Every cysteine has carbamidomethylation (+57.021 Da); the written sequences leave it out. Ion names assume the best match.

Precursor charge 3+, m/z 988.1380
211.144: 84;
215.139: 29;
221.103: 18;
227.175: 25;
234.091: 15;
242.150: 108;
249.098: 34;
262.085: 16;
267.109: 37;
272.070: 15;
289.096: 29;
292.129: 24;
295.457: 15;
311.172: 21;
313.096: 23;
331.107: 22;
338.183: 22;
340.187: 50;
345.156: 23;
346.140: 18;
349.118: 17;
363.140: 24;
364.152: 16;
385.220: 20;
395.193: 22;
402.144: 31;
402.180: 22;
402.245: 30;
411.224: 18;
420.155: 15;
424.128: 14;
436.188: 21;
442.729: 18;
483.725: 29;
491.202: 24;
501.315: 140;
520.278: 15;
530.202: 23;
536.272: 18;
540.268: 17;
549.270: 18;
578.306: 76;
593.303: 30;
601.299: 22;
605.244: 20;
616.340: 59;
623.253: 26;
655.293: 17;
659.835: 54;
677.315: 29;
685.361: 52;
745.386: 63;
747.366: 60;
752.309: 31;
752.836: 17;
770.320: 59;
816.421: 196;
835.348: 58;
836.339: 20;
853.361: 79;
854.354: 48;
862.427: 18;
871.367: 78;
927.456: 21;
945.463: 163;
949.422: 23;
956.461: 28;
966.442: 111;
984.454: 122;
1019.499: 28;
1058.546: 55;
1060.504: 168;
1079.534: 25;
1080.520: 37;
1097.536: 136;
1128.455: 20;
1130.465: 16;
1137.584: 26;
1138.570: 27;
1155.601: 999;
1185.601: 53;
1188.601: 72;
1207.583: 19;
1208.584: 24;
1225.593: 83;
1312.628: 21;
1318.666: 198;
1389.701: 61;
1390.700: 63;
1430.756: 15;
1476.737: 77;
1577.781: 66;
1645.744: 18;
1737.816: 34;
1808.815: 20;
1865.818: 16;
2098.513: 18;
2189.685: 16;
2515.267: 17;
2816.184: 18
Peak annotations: y3 +NLR at 402.245 | y4 +V at 501.315 | y5 +D at 616.340 | y6 +E at 745.386 | y7 +A at 816.421 | y8 +E at 945.463 | y9 +L at 1058.546 | y10 +P at 1155.601 | y10 2+ at 578.306 | y11 +Y at 1318.666 | y11 2+ at 659.835 | y12 +A at 1389.701 | y13 +S at 1476.737 | y14 +T at 1577.781 | y15 +C at 1737.816 | b2 +EH at 267.109 | b5 +NQN at 623.253 | b6 +F at 770.320 | b7 +T at 871.367 | b7 2+ at 436.188 | b8 +I at 984.454 | b9 +L at 1097.536 | b9 2+ at 549.270 | b10 +Q at 1225.593 | y3-NH3 at 385.220 | y8-H2O at 927.456 | y10-H2O at 1137.584 | y10-NH3 at 1138.570 | b2-H2O at 249.098 | b3-H2O at 363.140 | b4-H2O at 491.202 | b5-H2O at 605.244 | b6-H2O at 752.309 | b7-H2O at 853.361 | b8-H2O at 966.442 | b8-H2O 2+ at 483.725 | b9-H2O at 1079.534 | b9-NH3 at 1080.520 | b9-H2O 2+ at 540.268 | b10-H2O at 1207.583 | a8 at 956.461 | int(PL) at 211.144 | int(TI) at 215.139 | int(IL) at 227.175 | int(CT-CO) at 234.091 | int(LQ) at 242.150 | int(CT) at 262.085 | int(QC) at 289.096 | int(CTS-H2O) at 331.107 | int(PLE) at 340.187 | int(CTS) at 349.118 | int(LQC) at 402.180 | int(PLEA) at 411.224 | int(CTSA) at 420.155 | int(PLEAED) at 655.293 | b10-H2O isotope at 1208.584 | y12 isotope at 1390.700
What it could be:
1) EHNQNFTILQCTSAYPLEAEDVNLR: near certain, 99%
Modified residues: only the fixed ones | Mass error: -0.2 ppm | Matched intensity: 76% | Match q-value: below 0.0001 | From protein: N-acetylneuraminate-9-phosphate synthase (LOC127354883, A0A8C4GHR8) | Location: 174-198 | Organism: Dicentrarchus labrax | Order taken from the database: E1-H2, N3-N5, N23-R25

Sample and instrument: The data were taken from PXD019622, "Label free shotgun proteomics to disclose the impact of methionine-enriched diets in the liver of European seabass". Sample species: Dicentrarchus labrax. The protease used was trypsin. Measured on Q Exactive.